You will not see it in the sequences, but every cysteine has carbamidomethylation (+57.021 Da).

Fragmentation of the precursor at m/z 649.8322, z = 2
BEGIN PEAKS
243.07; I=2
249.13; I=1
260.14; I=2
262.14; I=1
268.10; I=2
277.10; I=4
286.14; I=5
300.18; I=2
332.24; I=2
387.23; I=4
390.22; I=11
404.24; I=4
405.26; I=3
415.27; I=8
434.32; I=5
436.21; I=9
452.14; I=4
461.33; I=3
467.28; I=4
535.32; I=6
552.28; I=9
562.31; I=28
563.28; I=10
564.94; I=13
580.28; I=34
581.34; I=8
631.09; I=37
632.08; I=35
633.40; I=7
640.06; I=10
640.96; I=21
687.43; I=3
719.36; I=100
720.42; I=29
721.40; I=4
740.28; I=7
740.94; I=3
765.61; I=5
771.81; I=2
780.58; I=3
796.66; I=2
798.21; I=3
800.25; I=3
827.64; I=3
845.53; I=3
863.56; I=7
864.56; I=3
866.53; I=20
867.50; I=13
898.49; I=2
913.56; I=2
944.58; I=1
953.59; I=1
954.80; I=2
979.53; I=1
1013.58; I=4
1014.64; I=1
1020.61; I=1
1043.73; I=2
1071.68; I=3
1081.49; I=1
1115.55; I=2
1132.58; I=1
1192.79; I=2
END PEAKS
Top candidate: LATFFPSVNM(ox)R (high, 99%)
Modifications: oxidation on M10
Calculated mass: 1297.6489 Da
Cleavages seen: 5 of 10
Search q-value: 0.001
Residues the ladder does not order: L1-T3, P6-S7, N9-R11
Ion assignments: 268.10 -> b_3-H2O, 286.14 -> b_3, 415.27 -> b_4-H2O, 436.21 -> y_3, 535.32 -> y_4, 552.28 -> a_5, 562.31 -> b_5-H2O, 563.28 -> b_5-H2O 13C, 580.28 -> b_5, 581.34 -> b_5 13C, 640.96 -> p-H2O^2, 719.36 -> y_6, 720.42 -> y_6 13C, 845.53 -> b_8-H2O, 863.56 -> b_8, 864.56 -> b_8 13C, 866.53 -> y_7, 867.50 -> y_7 13C, 1013.58 -> y_8, 1014.64 -> y_8 13C

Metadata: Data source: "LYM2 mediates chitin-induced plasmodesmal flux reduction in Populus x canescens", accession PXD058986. The sample derives from Populus tremula x Populus alba. Sample details: strain: INRA 717-1B4; material: leaf; extract: chitin bead affinity pull-down, SDS-PAGE gel slice in-gel tryptic digest. Digestion of the proteins employed trypsin. The data come from LTQ Orbitrap Velos. Fragments were measured at unit resolution, so match them within 0.5 m/z.